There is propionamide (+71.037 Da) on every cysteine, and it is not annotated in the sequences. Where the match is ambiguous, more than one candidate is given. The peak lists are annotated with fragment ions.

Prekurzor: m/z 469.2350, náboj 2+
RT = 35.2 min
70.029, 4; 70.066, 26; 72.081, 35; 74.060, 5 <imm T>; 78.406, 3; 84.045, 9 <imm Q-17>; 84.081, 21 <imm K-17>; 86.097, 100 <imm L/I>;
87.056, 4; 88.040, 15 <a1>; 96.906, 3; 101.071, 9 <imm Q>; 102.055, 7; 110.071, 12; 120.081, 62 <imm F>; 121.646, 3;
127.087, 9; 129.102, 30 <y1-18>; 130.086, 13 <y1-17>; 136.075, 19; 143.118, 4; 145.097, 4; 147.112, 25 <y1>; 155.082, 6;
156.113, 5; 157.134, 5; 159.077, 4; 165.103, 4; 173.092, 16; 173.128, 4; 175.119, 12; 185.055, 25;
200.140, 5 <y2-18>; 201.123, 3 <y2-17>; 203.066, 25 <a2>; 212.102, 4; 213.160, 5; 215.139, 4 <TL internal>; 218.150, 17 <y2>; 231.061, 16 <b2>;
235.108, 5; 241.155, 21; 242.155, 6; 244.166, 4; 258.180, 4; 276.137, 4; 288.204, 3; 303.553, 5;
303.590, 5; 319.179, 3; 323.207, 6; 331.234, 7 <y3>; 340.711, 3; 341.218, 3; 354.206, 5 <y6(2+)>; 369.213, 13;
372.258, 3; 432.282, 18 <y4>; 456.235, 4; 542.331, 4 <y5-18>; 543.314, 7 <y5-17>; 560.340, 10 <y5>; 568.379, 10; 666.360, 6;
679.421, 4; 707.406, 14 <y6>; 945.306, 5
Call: DDFQTLAK [0.99]
Modified residues: none
Monoisotopic mass: 936.4553 Da
Mass error: +0.2 ppm
Share of listed intensity explained: 56%
Backbone bonds with an ion: 6 of 7
Protein's organism: Bos taurus
Neutral mass: 936.455 Da
Order not fixed by the main ion series: none

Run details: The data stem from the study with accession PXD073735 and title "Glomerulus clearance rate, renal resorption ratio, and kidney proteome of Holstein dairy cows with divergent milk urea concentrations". This sample is of Bos taurus origin. Sample conditions: strain: German Holstein; material: kidney cortex and medulla; medium: total mixed ration, 15% crude protein. Proteins were subjected to digestion with trypsin. Which instrument? Q Exactive HF.